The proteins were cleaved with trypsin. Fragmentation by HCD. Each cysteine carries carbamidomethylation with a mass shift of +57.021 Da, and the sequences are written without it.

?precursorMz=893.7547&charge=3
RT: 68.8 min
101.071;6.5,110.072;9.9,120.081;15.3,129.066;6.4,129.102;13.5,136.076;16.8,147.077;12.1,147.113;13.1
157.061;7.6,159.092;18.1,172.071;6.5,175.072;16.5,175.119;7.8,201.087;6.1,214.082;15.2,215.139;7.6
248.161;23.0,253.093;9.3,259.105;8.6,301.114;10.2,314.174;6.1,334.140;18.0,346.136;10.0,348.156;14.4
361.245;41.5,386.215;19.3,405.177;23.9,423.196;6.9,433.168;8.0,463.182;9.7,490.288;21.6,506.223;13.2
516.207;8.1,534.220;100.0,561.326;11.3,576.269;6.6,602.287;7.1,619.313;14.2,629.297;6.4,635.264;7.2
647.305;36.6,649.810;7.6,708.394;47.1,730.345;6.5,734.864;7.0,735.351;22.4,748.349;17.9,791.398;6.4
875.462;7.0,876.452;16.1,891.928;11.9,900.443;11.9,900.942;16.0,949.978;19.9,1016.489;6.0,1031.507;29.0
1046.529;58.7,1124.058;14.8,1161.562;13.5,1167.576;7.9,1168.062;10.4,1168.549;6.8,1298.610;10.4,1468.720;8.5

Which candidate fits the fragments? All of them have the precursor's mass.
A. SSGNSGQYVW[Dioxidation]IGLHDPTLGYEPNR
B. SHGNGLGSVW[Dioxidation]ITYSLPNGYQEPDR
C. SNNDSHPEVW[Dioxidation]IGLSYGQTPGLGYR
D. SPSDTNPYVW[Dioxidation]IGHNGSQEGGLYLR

Pick A, SSGNSGQYVW[Dioxidation]IGLHDPTLGYEPNR.

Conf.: 90%
Ion assignments: 1046.529 -> y(9) | 1031.507 -> y(17)²⁺ | 735.351 -> y(6) | 949.978 -> y(16)²⁺ | 386.215 -> y(3) | 159.092 -> imm. W | 136.076 -> imm. Y | 175.072 -> b(2) | 900.942 -> y(15)²⁺+i | 214.082 -> b(3)-H2O | 1124.058 -> y(19)²⁺ | 1161.562 -> y(10) | 147.077 -> a(2) | 900.443 -> y(15)²⁺ | 891.928 -> y(15)-NH3²⁺ | 1298.610 -> y(11) | 346.136 -> b(4) | 110.072 -> imm. H | 259.105 -> int SGN | 1468.720 -> y(13) | 433.168 -> b(5) | 1167.576 -> y(20)²⁺ | 175.119 -> y(1) | 157.061 -> b(2)-H2O | 649.810 -> y(11)²⁺ | 734.864 -> y(13)²⁺ | 423.196 -> int GLHD | 101.071 -> imm. Q | 791.398 -> y(14)²⁺